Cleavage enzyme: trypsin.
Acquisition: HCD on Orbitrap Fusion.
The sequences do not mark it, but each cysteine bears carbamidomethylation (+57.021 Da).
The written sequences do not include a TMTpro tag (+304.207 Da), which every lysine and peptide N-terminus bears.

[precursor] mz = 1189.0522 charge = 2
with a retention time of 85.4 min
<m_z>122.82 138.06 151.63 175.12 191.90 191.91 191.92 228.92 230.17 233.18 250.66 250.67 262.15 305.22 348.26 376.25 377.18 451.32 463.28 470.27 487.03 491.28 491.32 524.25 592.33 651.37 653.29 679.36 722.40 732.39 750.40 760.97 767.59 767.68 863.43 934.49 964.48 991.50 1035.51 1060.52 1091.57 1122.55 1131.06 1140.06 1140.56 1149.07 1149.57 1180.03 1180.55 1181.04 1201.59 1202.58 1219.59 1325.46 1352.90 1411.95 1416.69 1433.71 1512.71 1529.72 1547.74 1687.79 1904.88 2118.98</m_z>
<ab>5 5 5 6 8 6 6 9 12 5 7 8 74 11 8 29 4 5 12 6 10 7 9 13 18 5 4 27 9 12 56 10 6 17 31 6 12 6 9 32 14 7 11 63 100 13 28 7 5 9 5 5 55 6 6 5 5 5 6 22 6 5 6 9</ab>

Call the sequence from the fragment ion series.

Precursor at m/z 1189.0522 and 2+, hence neutral mass 2376.090 Da.

y series from the C-terminal end, starting value H2O + H+ (19.018):
y1 175.12: +156.10 = R
y2 262.15: +87.03 = S
y3 377.18: +115.03 = D
y4 524.25: +147.07 = F
y5 653.29: +129.04 = E
y7 863.43: +210.14 = possibly L/I + P (order not shown)
y8 964.48: +101.05 = T
y9 1035.51: +71.03 = A
y10 1122.55: +87.04 = S
y11 1219.59: +97.04 = P
From: last y ion; to: whole peptide (MH+); difference: 1157.51 = residues not identified by this step

b ladder from the N-terminus, baseline proton = 1.007:
b1 376.25: +375.24 = A with the terminal +304.21
b2 463.28: +87.03 = S
b3 592.33: +129.05 = E
b4 679.36: +87.03 = S
b5 750.40: +71.04 = A
b7 934.49: +184.09 = possibly P + S (order not shown)
b8 991.50: +57.01 = G

Joining the ladders at b 991.50 and y 1219.59: 167.01 = S(+79.97)

Reading, N- to C-terminus: ASESA{184.09}GS(+79.97)PSAT{210.14}EFDSR (unresolved stretches are given as masses).

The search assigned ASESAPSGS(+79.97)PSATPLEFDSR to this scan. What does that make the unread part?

- PS: calculated 184.085, observed 184.09
- PL: calculated 210.137, observed 210.14
Calculated mass 2376.081 Da; observed 2376.090 Da.

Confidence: 0.99
Matched peaks:
prec-H3PO4^2+ isotope	1140.56
y2	262.15
prec-H3PO4^2+	1140.06
b5	750.40
y11	1219.59
b9-H3PO4	1060.52
y7	863.43
b1	376.25
b4	679.36
y15-H3PO4	1529.72
b3	592.33
y4	524.25
y8	964.48
b5-H2O	732.39
b2	463.28
cleaved tag	305.22
a5	722.40
y9	1035.51
a1	348.26
y10	1122.55
b7	934.49
y1	175.12
b8	991.50
y17-H3PO4	1687.79
y11-NH3	1202.58
a4	651.37
b13-H3PO4	1416.69
y11-H2O	1201.59
y5	653.29
y3	377.18